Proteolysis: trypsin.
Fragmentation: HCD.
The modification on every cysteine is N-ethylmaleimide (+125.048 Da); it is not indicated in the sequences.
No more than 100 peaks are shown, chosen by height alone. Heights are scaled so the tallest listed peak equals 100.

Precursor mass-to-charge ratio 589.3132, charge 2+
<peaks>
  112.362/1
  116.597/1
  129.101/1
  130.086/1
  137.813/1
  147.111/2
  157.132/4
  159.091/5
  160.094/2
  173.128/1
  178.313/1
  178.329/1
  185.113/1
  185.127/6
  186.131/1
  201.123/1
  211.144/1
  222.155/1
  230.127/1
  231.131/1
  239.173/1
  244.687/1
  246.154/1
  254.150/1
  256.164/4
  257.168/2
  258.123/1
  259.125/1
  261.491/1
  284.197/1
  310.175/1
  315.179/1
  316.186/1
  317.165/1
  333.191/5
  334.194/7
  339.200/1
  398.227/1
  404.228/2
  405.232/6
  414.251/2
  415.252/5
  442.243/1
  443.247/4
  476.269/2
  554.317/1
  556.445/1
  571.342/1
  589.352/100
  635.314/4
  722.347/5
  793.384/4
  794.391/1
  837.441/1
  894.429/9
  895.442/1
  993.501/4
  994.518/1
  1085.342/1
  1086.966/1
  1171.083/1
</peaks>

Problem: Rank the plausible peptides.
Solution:
- ALVTASPYEAR (prob. 99%)

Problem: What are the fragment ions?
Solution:
- 157.132: a_2+
- 185.127: b_2+
- 186.131: b_2+ isotope
- 246.154: y_2+
- 284.197: b_3+
- 635.314: y_5+
- 722.347: y_6+
- 793.384: y_7+
- 794.391: y_7+ isotope
- 894.429: y_8+
- 993.501: y_9+

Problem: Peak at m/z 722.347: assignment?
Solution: m/z 722.347 represents y_6+, namely the last 6 residues (SPYEAR), charge 1+.